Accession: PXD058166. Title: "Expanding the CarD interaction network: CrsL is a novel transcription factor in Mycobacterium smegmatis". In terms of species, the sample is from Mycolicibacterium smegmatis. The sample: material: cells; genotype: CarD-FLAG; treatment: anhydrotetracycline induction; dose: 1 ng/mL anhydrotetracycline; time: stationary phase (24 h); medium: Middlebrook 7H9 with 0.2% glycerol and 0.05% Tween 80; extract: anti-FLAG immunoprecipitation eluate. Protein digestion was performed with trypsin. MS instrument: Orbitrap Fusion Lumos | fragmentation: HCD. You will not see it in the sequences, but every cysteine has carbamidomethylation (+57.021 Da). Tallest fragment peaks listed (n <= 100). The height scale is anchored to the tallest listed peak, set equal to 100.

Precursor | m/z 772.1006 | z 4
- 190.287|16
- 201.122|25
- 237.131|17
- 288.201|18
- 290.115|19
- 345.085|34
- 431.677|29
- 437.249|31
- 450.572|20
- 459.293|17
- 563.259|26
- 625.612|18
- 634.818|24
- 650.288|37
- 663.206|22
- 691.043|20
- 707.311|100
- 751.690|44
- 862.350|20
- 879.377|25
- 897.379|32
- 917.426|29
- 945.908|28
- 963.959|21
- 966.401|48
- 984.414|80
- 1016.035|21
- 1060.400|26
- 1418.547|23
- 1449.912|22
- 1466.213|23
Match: DSCQGDSGGPVVCSGKLQGIVSW[+3.9949]GSGCAQK (prob. 0.40)
Precursor neutral mass: 3084.373 Da
Fragment ions: 345.085 b3-H2O | 563.259 y5 | 650.288 y6 | 663.206 b6 | 707.311 y7 | 879.377 y8-H2O | 897.379 y8 | 963.959 y18^2 | 966.401 y9-H2O | 984.414 y9 | 1060.400 b11